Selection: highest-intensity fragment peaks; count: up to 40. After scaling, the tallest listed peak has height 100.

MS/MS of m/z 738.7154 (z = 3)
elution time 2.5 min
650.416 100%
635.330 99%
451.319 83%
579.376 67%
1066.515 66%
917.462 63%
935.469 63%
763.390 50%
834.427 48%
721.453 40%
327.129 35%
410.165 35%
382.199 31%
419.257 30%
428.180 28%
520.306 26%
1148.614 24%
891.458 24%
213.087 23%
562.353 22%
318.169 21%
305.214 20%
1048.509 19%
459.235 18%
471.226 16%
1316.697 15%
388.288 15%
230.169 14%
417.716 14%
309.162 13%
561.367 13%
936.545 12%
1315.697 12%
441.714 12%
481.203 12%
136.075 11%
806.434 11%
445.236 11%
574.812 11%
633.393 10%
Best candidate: [TMTpro]-NTDQATMPDNTAAQK[TMTpro]
How sure: 99%
Other candidates: none
Monoisotopic mass: 2213.1243 Da; Mass error: +0.0 ppm; Protein match: Myosin-14 (MYH14, Q7Z406); Location: 385-399; Species: Homo sapiens; Measured neutral mass: 2213.124 Da
Ion assignments: 213.087 = internal-PD, 305.214 = intact tag, 327.129 = internal-PDN, 419.257 = b1, 428.180 = internal-PDNT, 451.319 = y1, 520.306 = b2, 561.367 = y2-H2O, 562.353 = y2-NH3, 574.812 = y8^2+, 579.376 = y2, 633.393 = y3-NH3, 635.330 = b3, 650.416 = y3, 721.453 = y4, 763.390 = b4, 806.434 = a5, 834.427 = b5, 917.462 = b6-H2O, 935.469 = b6, 936.545 = y6, 1048.509 = b7-H2O, 1066.515 = b7, 1148.614 = y8

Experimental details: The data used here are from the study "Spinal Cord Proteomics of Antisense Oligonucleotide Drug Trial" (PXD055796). This one is from Homo sapiens. Experimental condition: run type: fraction series; material: spinal cord tissue; extract: high-pH reversed-phase peptide fraction; fraction: 57. enzyme=trypsin. Setup: Orbitrap Astral, HCD.